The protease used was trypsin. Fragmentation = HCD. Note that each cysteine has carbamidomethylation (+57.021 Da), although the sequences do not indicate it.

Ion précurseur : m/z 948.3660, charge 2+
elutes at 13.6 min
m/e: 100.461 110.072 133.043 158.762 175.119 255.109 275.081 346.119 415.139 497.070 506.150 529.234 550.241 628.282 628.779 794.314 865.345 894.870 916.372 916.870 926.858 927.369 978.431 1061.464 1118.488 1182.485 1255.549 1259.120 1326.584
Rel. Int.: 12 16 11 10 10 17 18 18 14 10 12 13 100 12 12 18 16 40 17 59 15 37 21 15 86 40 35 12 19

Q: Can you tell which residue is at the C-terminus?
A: Arginine [R].

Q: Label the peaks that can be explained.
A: y1 (175.119) | y5 (550.241) | y7 (794.314) | y8 (865.345) | y9 (978.431) | y11 (1182.485) | b2 (275.081) | b3 (346.119) | b4 (506.150) | y10-CH4SO (1061.464) | y11-CH4SO (1118.488) | y12-CH4SO (1255.549) | y13-CH4SO (1326.584) | p-CH4SO 2+ (916.372) | imm H (110.072) | imm C(cam) (133.043)

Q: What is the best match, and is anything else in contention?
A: (carb)-ACACAHGM(ox)LAEDGASCR
Estimated confidence: 90%
Runners-up: none close

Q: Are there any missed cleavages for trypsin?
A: No site was missed.

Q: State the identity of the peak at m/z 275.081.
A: At m/z 275.081 the ion is b2, which denotes the first 2 residues (AC), charge 1+.

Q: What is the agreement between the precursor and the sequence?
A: The calculated value is m/z 948.3662, and the resulting error is -0.2 ppm.

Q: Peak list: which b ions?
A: b2, b3 and b4.